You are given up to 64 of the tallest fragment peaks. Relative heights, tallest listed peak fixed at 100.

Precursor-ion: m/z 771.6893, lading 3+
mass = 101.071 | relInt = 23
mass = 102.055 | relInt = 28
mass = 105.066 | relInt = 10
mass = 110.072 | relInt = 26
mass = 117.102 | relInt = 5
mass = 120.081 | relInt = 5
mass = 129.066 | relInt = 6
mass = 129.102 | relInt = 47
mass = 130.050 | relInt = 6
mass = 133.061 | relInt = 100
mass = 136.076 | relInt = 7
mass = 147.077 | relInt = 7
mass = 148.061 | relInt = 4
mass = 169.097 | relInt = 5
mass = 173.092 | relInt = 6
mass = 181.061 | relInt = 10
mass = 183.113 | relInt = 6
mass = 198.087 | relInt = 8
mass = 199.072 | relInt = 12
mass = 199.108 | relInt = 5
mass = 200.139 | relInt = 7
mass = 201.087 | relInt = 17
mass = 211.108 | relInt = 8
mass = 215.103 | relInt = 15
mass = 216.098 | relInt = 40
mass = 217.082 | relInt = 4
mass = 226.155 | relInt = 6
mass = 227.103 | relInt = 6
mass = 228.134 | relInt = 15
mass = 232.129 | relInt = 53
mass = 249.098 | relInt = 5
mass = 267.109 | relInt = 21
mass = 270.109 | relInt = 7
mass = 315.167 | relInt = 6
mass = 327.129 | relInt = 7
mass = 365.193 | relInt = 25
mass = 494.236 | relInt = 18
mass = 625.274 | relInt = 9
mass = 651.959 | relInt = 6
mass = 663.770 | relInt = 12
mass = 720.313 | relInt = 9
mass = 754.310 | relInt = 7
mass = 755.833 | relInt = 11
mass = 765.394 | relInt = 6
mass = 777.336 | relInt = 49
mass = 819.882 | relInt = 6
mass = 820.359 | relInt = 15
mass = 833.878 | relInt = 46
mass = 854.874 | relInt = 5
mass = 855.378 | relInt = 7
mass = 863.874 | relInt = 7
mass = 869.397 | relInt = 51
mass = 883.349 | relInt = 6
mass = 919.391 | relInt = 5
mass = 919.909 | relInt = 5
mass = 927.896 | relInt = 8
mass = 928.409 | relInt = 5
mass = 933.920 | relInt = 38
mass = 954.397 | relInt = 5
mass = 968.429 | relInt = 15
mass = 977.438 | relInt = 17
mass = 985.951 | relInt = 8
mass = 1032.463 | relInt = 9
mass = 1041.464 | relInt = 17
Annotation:
immonium Q 101.071
immonium E 102.055
immonium H 110.072
y1 133.061
int(EA-CO) 173.092
int(SQ-H2O) 198.087
int(ES-H2O) 199.072
a2 200.139
int(EA) 201.087
b2-NH3 211.108
y2-NH3 215.103
int(SQ) 216.098
int(ES) 217.082
b2 228.134
y2 232.129
int(HE-H2O) 249.098
int(HE) 267.109
int(SQV) 315.167
b3 365.193
b4 494.236
b5 625.274
b13++ 777.336
b14++ 833.878
b15++ 869.397
b16++ 933.920
b8 954.397
b17-H2O++ 968.429
b17++ 977.438
b18-H2O++ 1032.463
b18++ 1041.464
Proposed peptide: VQHEMEEAQERADIAESQVN
Match confidence: 99%
Error: +5.3 ppm; Bond coverage: 12 of 19; Order not fixed by the main ion series: V1-Q2, E6-A8, Q9-D13

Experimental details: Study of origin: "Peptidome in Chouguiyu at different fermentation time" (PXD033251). Sample from Siniperca chuatsi. Fish homogenised in 0.01 M HCl, ethanol precipitation of protein, desalting, lyophilisation, Oasis HLB and MCX cleanup; Easy-nLC 1200 C18 90 min gradient, Q Exactive HF-X positive mode, m/z 350-1500, data-dependent top-20 MS/MS. Conditions of this sample: material: fermented fish (Chouguiyu); treatment: spontaneous fermentation; time: 8 days fermentation; extract: peptide extract (0.01 M HCl, ethanol deproteinised). A protease was not used on the sample before the peptides were measured. Spectra were acquired by HCD fragmentation.